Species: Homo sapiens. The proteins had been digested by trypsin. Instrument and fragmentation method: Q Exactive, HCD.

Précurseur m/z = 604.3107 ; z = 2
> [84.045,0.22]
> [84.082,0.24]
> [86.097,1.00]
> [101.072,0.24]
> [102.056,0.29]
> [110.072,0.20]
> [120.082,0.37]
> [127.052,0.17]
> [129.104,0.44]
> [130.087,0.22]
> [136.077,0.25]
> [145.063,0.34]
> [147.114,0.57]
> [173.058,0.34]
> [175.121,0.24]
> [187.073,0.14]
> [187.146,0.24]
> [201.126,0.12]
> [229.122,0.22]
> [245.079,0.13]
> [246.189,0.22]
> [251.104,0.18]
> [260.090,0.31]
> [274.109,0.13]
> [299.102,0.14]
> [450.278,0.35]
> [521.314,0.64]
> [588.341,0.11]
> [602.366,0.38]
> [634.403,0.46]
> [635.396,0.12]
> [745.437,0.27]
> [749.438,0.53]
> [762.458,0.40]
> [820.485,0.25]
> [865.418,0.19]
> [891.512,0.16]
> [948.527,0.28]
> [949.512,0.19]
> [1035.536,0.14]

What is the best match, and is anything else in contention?
- GDSGEQIAGFVK | firm, 99%

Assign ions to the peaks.
86.097: Imm-L/I; 521.314: y5; 147.114: y1; 634.403: y6; 129.104: y1-H2O; 762.458: y7; 120.082: Imm-F; 450.278: y4; 173.058: b2; 145.063: a2; 260.090: b3; 102.056: Imm-E; 948.527: y9; 745.437: y7-NH3; 84.082: Imm-K-NH3; 101.072: Imm-Q; 130.087: y1-NH3; 84.045: Imm-E-H2O; 891.512: y8; 187.073: internal GE; 299.102: b4-H2O; 274.109: internal SGE

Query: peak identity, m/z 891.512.
m/z 891.512 = y8; the last 8 residues (EQIAGFVK), charge 1+.

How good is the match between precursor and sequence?
Against the calculated m/z of 604.3013, the error is +15.5 ppm.